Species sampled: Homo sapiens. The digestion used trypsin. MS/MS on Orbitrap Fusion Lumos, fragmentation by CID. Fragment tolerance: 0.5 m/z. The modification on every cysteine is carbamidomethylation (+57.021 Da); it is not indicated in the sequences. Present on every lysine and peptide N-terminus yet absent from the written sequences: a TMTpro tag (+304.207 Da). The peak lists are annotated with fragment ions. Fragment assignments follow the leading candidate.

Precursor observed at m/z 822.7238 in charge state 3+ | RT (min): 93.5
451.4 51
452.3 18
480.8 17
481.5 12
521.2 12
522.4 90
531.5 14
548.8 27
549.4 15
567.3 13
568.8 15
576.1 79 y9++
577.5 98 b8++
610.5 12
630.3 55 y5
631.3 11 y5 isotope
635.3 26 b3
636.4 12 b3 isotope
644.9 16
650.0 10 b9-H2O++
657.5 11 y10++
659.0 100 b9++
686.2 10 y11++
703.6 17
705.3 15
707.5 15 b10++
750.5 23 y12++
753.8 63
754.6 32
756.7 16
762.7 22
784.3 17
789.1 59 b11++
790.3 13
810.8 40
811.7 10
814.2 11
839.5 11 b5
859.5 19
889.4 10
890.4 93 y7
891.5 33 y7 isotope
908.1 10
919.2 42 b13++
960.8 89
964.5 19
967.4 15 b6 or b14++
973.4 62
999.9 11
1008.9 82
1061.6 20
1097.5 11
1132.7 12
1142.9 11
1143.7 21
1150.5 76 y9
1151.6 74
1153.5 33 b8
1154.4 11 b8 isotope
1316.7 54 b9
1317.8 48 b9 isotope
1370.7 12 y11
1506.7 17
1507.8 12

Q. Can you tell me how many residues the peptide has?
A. 18 residues long.

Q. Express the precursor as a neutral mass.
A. 2465.150 Da, i.e. (m/z − 1.00728) × 3.

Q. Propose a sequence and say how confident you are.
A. NDTGFQEGYPYPYPHTLY
Estimated confidence: 0.99
Not ruled out: none in contention

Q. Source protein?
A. Large ribosomal subunit protein mL37 (MRPL37, Q9BZE1), residues 275 to 292.

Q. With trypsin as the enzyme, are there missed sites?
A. Missed cleavages: none.

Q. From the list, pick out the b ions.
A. b3, b5, b8, b9, b10, b11 and b13.